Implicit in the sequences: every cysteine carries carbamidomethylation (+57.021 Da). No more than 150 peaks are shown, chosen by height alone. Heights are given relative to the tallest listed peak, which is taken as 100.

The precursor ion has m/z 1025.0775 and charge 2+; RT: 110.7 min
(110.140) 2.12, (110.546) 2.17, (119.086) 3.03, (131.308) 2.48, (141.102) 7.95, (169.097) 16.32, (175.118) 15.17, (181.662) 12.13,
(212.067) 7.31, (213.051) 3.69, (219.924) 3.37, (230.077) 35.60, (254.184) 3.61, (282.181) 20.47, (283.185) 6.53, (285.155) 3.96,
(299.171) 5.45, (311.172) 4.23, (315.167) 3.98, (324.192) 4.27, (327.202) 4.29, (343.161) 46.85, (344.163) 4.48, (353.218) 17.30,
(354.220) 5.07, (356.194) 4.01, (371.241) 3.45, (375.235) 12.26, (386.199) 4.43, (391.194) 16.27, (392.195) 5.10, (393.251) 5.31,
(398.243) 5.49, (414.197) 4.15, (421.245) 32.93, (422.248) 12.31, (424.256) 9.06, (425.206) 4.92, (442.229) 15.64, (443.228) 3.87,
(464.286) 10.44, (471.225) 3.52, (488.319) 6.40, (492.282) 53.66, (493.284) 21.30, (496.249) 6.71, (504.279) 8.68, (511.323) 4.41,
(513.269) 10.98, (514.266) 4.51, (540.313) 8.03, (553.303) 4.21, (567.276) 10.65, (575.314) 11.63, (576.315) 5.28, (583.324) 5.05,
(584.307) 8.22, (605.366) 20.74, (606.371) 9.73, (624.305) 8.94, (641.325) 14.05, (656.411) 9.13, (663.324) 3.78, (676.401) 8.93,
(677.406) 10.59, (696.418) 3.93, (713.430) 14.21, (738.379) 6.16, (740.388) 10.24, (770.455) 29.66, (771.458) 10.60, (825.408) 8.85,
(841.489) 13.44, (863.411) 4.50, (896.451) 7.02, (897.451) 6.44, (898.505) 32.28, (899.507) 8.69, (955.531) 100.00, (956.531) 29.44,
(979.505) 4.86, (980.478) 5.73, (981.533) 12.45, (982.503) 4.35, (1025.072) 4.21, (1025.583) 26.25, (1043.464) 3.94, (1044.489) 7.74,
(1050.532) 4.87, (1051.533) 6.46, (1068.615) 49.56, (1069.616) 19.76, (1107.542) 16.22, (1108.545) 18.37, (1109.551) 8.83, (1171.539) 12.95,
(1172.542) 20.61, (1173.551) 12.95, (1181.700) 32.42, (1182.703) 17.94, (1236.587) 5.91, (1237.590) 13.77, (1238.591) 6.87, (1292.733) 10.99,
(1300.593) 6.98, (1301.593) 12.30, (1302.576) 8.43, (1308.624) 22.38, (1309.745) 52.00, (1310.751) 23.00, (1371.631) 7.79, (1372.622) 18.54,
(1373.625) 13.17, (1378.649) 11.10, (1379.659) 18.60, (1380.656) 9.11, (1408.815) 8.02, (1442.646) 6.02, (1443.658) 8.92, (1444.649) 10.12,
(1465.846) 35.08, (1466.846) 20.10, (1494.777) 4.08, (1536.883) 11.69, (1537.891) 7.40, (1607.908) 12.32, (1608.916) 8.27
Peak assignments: 175.118 [y1+]; 375.235 [y3+]; 488.319 [y4+]; 656.411 [y6+]; 713.430 [y7+]; 770.455 [y8+]; 841.489 [y9+]; 898.505 [y10+]; 955.531 [y11+]; 1068.615 [y12+]; 1181.700 [y13+]; 1408.815 [y15+]; 1465.846 [y16+]; 1536.883 [y17+]; 1607.908 [y18+]; 230.077 [b2+]; 343.161 [b3+]; 442.229 [b4+]; 513.269 [b5+]; 584.307 [b6+]; 641.325 [b7+]; 740.388 [b8+]; 981.533 [b10+]; 1292.733 [y14-NH3+]; 212.067 [b2-H2O+]; 213.051 [b2-NH3+]; 425.206 [b4-NH3+]; 567.276 [b6-NH3+]; 624.305 [b7-NH3+]; 315.167 [a3+]; 1025.072 [precursor++]; 141.102 [int PA-CO]; 169.097 [int PA]; 282.181 [int PAL]; 285.155 [int GVQ]; 299.171 [int VAAG]; 327.202 [int NLV]; 356.194 [int AGVQ]; 398.243 [int NLVA]; 283.185 [int PAL 13C]; 344.163 [b3+ 13C]; 443.228 [b4+ 13C]; 771.458 [y8+ 13C]; 899.507 [y10+ 13C]; 956.531 [y11+ 13C]; 1069.616 [y12+ 13C]; 1182.703 [y13+ 13C]; 1466.846 [y16+ 13C]; 1537.891 [y17+ 13C]; 1608.916 [y18+ 13C]
Hits:
1. DNLVAAGVQLLGGAGGPALTVR (99%)
Molecular formula: C89H153N27O28
Calculated monoisotopic mass: 2048.1378 Da
Share of listed intensity explained: 50%
Cleavages seen: 18 of 21
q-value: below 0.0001
Source protein: Conserved protein (Rv0825c, O53836)
Residues the ladder does not order: D1-N2, P17-A18, T20-V21

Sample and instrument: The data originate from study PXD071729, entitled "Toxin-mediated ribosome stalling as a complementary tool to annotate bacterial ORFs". The biological source of the sample is Mycobacterium tuberculosis H37Rv. Enzyme: trypsin. MS used: Orbitrap Eclipse.